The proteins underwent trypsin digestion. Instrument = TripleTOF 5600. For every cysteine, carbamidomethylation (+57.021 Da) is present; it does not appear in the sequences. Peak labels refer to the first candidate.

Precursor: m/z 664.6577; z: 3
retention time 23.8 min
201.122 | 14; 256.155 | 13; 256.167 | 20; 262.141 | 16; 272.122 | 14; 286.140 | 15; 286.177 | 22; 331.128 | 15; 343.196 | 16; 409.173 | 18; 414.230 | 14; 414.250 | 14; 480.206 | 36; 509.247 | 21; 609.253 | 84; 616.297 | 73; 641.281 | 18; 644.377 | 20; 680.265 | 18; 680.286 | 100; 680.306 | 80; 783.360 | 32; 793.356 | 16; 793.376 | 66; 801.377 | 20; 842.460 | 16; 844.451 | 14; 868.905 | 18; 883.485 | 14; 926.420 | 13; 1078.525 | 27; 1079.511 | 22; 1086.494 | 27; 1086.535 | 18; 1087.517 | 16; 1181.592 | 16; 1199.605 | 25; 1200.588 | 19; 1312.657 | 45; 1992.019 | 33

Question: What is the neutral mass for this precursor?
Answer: From (m/z − 1.00728) × 3 we get 1990.951 Da.

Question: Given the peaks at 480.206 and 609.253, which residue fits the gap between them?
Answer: Difference 129.047, in line with glutamate (E) (residue mass 129.043).

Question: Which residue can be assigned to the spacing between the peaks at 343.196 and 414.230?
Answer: Observed 71.034, residue mass 71.037, matched to alanine (A).

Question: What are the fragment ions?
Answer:
| m/z | ion |
|---|---|
| 201.12 | internal IS |
| 256.17 | b3 |
| 262.14 | y2 |
| 272.12 | internal AEA |
| 286.14 | internal IGD |
| 331.13 | internal DQS |
| 343.20 | b4 |
| 409.17 | y3 |
| 414.23 | b5 |
| 480.21 | y4 |
| 609.25 | y5 |
| 616.30 | y6-64 |
| 680.29 | y6 |
| 783.36 | b9-18 |
| 793.38 | y7 |
| 801.38 | b9 |
| 842.46 | y8-64 |
| 868.91 | y17^2+ |
| 1078.53 | y10 |
| 1079.51 | y10 isotope |
| 1086.49 | b12 |
| 1181.59 | b13-18 |
| 1199.61 | b13 |
| 1312.66 | b14 |

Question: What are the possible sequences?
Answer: AAISAGDQSIGDLIAEAM(ox)DK, 99%

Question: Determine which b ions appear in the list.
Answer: b3, b4, b5, b9, b12, b13 and b14.

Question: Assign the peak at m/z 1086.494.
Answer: m/z 1086.494: b12, the first 12 residues (AAISAGDQSIGD), charge 1+.

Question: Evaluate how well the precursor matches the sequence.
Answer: m/z calculated: 664.6579. Resulting error: -0.2 ppm.